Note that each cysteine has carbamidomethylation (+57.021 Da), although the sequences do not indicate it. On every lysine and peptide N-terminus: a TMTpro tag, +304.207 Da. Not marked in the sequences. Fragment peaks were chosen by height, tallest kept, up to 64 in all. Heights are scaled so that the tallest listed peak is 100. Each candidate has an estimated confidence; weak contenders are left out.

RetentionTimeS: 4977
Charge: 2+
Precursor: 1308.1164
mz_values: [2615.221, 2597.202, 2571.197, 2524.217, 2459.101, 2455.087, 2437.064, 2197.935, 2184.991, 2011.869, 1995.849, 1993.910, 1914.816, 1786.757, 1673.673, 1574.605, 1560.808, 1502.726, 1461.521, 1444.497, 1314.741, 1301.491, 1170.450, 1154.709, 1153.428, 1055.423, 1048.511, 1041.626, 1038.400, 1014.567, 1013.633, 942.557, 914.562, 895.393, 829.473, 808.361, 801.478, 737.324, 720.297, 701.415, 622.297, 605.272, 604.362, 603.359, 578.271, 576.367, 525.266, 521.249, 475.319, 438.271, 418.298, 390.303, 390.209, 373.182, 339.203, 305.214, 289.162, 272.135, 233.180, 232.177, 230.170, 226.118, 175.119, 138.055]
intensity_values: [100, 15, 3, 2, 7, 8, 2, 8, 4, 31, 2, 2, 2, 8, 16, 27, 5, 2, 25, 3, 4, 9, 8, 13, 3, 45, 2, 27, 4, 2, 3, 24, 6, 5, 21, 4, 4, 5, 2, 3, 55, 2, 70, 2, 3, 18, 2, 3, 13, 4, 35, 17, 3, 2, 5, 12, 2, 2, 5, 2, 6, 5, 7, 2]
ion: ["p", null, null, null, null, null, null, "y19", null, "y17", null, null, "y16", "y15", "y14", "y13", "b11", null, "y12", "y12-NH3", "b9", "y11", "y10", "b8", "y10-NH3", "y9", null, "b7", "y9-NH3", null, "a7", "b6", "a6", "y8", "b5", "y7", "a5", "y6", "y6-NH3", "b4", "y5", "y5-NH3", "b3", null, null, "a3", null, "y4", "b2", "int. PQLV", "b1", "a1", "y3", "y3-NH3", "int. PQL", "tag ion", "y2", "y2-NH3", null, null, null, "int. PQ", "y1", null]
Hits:
1. IGEPQLVICMDCSADTMTNR [99%]
Explained intensity: 91%
Protein match: Adenylate kinase 5 (Ak5, A0A8I6GL77)
Protein positions: 533-552
Protein's organism: Rattus norvegicus
Order not shown by the fragments: none

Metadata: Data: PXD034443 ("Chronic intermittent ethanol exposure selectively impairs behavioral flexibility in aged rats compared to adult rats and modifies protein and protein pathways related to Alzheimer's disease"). The sample comes from Rattus norvegicus. Digestion: trypsin. Note that the instrument was Q Exactive HF.